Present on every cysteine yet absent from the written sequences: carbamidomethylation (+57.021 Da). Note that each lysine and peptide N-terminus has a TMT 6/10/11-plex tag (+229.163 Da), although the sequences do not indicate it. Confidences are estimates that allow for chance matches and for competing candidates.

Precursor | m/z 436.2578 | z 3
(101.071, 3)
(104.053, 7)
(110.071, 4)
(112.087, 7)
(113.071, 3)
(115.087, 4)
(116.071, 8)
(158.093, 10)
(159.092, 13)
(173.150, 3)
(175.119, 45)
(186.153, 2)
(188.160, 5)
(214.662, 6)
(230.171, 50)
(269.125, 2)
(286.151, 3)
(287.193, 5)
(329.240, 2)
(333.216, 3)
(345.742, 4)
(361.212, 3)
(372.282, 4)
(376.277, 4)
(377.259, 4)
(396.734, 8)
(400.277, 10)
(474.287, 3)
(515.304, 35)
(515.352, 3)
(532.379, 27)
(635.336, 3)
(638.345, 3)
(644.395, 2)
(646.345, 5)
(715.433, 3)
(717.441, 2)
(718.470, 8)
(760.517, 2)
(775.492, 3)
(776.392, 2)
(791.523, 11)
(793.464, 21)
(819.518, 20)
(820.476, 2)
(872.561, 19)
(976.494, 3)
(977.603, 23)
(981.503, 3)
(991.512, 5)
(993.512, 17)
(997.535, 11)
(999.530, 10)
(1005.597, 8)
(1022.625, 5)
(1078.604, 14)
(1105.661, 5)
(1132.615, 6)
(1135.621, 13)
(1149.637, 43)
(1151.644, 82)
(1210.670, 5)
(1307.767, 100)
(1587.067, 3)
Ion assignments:
intact tag	230.171
y1	175.119
b3	515.304
y2	532.379
b2	400.277
y1-NH3	158.093
y4 2+	396.734
Imm-R-NH3	112.087
Imm-M	104.053
b1	287.193
b4	646.345
a2	372.282
y2-NH3	515.352
y3-NH3	644.395
Top hit: GIDMEKR
Conf.: 99%
Also possible: none
Modified residues: only the fixed ones
Formula: C50[13C]8H101N13[15N]2O16S
Share of listed intensity explained: 29%
Bond coverage: 6 of 6
Species: Homo sapiens
Neutral mass: 1305.752 Da

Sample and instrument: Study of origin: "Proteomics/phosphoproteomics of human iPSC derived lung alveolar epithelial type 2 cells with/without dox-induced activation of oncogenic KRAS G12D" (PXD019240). Species of origin: Homo sapiens. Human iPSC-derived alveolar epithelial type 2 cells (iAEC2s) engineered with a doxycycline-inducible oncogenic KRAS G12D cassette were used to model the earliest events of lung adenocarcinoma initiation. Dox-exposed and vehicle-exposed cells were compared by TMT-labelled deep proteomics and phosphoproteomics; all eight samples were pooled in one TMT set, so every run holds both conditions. Sample conditions: strain: iPSC line with NKX2-1 GFP and SFTPC tdTomato reporters; material: iPSC-derived alveolar epithelial type 2 cells; genotype: doxycycline-inducible KRAS G12D in AAVS1; extract: whole proteome; tmt mix: doxycycline vs vehicle. Proteins were subjected to digestion with trypsin. Mass spectrometer used: Q Exactive HF-X. Fragment peaks have been charge-reduced to 1+ wherever their charge could be determined.